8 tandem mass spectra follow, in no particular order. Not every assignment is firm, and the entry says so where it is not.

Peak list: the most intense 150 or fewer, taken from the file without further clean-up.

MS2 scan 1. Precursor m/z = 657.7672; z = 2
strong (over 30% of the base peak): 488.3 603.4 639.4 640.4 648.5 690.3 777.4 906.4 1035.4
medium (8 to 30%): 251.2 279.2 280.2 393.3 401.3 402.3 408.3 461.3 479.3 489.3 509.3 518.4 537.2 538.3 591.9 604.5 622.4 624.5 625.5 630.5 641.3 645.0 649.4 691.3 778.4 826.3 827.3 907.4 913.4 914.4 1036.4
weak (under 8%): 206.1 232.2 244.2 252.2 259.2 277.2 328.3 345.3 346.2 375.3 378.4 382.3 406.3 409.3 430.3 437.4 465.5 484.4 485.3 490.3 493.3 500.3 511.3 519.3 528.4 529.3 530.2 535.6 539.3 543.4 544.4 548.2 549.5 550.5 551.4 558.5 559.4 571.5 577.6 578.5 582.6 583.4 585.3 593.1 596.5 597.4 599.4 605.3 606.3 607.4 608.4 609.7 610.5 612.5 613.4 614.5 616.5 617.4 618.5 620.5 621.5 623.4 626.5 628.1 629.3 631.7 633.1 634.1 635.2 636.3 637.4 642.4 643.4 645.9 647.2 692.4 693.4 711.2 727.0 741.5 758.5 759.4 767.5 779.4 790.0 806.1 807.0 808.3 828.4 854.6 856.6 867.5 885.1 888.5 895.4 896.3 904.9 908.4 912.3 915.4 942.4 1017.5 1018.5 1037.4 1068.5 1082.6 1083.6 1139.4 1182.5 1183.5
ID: unidentified
Precursor neutral mass: 1313.520 Da

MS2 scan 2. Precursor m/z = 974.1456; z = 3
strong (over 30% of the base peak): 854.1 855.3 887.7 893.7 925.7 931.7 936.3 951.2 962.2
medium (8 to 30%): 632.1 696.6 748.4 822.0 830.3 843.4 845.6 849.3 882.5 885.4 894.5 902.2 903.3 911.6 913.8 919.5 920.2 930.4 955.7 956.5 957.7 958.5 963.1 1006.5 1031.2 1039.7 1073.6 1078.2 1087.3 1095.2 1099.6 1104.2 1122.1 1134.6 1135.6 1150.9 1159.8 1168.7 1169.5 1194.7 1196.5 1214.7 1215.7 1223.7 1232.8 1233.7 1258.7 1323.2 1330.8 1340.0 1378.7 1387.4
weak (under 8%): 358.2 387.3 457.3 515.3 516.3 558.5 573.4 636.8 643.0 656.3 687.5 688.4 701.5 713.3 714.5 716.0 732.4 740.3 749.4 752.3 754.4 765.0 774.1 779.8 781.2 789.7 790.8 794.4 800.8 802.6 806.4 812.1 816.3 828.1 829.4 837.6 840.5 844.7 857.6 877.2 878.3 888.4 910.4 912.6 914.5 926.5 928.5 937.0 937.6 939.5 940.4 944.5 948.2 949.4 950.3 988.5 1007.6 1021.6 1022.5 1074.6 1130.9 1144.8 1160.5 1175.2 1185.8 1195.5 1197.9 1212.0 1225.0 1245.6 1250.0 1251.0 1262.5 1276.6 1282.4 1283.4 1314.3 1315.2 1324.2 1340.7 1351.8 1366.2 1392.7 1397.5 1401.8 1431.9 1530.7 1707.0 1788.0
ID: not identified
Precursor neutral mass: 2919.415 Da

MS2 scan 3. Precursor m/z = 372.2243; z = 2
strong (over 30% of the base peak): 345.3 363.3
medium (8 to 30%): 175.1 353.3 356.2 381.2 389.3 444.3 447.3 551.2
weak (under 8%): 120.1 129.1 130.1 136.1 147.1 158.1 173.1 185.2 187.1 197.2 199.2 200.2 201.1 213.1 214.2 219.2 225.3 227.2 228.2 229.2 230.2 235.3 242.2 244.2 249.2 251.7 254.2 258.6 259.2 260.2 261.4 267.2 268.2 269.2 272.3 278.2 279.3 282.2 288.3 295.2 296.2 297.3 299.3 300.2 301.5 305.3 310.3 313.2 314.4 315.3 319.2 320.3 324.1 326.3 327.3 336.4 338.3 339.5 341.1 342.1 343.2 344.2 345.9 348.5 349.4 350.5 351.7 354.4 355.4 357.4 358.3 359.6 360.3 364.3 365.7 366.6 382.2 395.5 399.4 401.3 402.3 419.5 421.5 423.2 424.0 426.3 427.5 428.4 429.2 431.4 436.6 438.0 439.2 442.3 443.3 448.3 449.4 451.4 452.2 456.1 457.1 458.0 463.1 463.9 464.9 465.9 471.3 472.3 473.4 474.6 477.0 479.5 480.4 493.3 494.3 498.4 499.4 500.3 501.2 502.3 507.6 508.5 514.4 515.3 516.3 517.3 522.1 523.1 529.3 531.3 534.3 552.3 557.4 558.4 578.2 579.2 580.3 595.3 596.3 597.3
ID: EGIVGLR [favoured]
Precursor neutral mass: 742.434 Da
Fragment assignments:
175.1 → y1+
288.3 → y2+
345.3 → y3+
444.3 → y4+
300.2 → b3+
158.1 → y1-NH3+
282.2 → b3-H2O+
381.2 → b4-H2O+
551.2 → b6-H2O+
363.3 → precursor-H2O++
382.2 → b4-H2O+ 13C
552.3 → b6-H2O+ 13C

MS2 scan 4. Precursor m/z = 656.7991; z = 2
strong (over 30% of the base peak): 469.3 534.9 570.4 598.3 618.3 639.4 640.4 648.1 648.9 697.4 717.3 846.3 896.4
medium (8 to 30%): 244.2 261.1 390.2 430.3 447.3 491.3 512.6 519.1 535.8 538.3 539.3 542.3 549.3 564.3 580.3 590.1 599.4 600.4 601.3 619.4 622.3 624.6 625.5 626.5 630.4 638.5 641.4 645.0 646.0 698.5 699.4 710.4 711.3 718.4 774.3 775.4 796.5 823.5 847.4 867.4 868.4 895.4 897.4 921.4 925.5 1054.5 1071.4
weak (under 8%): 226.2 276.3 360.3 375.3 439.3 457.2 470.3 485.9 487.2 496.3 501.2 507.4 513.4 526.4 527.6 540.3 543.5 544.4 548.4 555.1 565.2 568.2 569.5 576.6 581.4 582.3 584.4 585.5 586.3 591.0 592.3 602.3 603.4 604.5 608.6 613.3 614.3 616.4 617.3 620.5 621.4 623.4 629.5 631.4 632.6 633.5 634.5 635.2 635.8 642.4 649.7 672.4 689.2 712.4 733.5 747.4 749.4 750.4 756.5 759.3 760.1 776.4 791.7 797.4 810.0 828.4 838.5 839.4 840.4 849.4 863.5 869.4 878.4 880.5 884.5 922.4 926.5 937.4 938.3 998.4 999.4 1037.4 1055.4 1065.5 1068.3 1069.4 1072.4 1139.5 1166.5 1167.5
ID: no reliable match
Precursor neutral mass: 1311.584 Da

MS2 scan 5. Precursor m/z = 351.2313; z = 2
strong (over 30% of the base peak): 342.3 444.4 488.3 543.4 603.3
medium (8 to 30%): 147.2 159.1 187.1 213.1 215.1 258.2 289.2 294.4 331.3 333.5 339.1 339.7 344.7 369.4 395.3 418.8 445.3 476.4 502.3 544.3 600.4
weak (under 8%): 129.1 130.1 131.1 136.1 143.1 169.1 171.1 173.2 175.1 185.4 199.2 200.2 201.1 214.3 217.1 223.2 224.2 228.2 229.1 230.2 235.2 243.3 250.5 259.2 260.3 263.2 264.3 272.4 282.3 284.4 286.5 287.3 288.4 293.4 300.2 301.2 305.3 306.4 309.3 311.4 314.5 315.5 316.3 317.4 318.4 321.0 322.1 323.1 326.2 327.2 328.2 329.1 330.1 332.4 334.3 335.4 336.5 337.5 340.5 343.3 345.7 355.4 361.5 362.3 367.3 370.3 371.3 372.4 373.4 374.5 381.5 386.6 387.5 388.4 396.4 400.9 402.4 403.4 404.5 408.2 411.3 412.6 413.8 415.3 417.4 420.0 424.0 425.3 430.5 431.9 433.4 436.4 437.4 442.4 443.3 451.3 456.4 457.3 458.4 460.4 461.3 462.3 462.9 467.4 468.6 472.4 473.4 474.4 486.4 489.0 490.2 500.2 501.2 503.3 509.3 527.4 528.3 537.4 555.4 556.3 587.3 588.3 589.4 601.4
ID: TGVIAIK [favoured]
Precursor neutral mass: 700.448 Da
Fragment assignments:
147.2 → y1+
260.3 → y2+
331.3 → y3+
444.4 → y4+
543.4 → y5+
600.4 → y6+
159.1 → b2+
258.2 → b3+
371.3 → b4+
555.4 → b6+
131.1 → a2+
342.3 → precursor-H2O++
445.3 → y4+ 13C
544.3 → y5+ 13C
601.4 → y6+ 13C

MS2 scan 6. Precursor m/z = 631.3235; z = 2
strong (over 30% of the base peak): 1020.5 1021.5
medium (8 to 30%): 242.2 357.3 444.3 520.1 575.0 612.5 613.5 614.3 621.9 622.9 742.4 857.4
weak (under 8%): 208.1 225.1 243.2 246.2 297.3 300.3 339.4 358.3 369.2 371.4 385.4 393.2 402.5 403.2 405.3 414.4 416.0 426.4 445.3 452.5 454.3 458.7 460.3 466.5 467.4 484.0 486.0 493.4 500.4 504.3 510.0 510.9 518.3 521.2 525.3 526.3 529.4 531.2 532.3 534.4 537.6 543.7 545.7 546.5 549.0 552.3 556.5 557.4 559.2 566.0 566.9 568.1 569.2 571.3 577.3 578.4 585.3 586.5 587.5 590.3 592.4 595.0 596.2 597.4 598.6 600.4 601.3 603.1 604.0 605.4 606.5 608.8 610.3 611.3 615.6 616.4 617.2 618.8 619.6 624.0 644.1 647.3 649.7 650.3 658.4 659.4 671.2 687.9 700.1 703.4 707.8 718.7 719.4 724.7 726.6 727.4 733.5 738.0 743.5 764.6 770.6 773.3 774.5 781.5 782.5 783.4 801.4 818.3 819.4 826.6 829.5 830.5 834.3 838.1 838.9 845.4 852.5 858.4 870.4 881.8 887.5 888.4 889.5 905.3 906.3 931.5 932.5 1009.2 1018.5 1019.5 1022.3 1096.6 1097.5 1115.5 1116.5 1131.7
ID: LQYDNPSSPLK [probable]
Chemical formula: C56H88N14O19
Calculated mass: 1260.6350 Da
Precursor mass error: -2.0 ppm
Precursor neutral mass: 1260.632 Da
Fragment assignments:
357.3 → y3+
444.3 → y4+
531.2 → y5+
742.4 → y7+
857.4 → y8+
1020.5 → y9+
575.0 → y10++
242.2 → b2+
405.3 → b3+
520.1 → b4+
818.3 → b7+
905.3 → b8+
1115.5 → b10+
610.3 → y6-H2O+
225.1 → b2-NH3+
617.2 → b5-NH3+
888.4 → b8-NH3+
358.3 → y3+ 13C
445.3 → y4+ 13C
521.2 → b4+ 13C
743.5 → y7+ 13C
819.4 → b7+ 13C
858.4 → y8+ 13C
889.5 → b8-NH3+ 13C
906.3 → b8+ 13C
1021.5 → y9+ 13C
1116.5 → b10+ 13C

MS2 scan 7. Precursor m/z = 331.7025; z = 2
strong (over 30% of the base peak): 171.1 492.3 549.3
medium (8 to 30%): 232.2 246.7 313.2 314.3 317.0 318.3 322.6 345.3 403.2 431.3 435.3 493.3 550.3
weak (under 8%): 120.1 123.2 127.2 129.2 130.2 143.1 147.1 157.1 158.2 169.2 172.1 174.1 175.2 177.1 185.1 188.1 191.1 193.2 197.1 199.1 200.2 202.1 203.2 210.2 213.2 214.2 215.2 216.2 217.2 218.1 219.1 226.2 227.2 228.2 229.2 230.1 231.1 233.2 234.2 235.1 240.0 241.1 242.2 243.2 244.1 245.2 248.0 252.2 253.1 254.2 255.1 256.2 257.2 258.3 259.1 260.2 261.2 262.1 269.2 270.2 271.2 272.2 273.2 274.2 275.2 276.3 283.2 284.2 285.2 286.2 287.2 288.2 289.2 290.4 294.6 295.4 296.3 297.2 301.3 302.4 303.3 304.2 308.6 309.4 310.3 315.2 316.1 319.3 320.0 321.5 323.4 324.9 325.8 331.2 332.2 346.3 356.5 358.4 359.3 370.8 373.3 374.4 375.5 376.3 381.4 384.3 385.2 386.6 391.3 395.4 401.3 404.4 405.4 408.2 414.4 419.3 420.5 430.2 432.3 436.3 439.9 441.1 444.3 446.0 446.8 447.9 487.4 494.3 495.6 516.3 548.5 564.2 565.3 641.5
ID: unassigned
Precursor neutral mass: 661.390 Da

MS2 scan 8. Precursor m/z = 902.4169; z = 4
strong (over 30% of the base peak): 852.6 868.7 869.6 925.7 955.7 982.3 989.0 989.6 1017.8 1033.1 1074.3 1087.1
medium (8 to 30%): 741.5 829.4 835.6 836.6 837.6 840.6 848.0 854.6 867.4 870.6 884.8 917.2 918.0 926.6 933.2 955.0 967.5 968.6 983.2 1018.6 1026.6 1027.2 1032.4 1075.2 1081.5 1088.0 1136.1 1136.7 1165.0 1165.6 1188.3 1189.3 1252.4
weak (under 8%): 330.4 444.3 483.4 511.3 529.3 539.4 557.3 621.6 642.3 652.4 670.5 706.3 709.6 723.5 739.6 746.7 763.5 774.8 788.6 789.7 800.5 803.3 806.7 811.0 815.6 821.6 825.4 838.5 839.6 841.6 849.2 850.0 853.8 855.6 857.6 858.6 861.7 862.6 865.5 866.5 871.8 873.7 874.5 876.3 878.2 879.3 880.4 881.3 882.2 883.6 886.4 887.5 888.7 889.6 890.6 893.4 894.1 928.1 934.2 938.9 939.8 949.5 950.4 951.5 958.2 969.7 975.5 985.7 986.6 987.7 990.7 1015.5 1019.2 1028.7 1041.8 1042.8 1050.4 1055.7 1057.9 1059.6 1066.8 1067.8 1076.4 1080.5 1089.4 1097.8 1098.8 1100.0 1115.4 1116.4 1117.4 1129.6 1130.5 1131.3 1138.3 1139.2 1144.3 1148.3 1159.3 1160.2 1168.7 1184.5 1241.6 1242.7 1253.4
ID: no confident match
Precursor neutral mass: 3605.638 Da

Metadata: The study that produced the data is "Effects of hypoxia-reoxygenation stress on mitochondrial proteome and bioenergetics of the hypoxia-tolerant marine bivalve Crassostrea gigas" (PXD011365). The biological material was derived from Magallana gigas. The proteins had been digested by trypsin. Low-resolution MS/MS; allow 0.5 m/z on fragment masses.